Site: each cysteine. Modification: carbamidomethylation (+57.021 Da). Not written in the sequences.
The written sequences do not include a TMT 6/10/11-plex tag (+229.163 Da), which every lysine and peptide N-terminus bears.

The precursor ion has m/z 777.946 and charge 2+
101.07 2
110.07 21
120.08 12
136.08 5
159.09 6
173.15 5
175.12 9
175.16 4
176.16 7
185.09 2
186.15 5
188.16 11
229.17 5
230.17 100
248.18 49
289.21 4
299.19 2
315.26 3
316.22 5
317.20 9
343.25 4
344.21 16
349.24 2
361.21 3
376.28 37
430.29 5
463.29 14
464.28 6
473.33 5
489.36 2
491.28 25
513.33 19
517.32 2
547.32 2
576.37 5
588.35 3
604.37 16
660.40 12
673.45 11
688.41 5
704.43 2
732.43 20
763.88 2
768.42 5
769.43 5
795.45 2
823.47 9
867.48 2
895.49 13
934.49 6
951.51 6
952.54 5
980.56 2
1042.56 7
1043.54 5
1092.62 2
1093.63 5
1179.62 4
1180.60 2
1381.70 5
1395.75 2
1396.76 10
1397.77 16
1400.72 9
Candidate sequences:
1) NFIQYFHK (0.99)
Chemical formula: C70[13C]8H113N15[15N]2O16 | Cleavages seen: 7 of 7 | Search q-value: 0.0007 | Taxon: Homo sapiens | Measured neutral mass: 1553.877 Da | Order taken from the database: none
Assigned peaks: 376.28 -> y1+, 513.33 -> y2+, 660.40 -> y3+, 823.47 -> y4+, 951.51 -> y5+, 344.21 -> b1+, 491.28 -> b2+, 604.37 -> b3+, 732.43 -> b4+, 895.49 -> b5+, 1042.56 -> b6+, 1179.62 -> b7+, 934.49 -> y5-NH3+, 316.22 -> a1+, 463.29 -> a2+, 576.37 -> a3+, 704.43 -> a4+, 769.43 -> p-NH3++, 101.07 -> imm. Q, 110.07 -> imm. H, 120.08 -> imm. F, 136.08 -> imm. Y, 230.17 -> intact tag

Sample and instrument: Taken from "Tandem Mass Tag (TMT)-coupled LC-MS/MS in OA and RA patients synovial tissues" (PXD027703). Species of origin: Homo sapiens. The digest was prepared with trypsin. How were the spectra acquired? On Q Exactive, using HCD.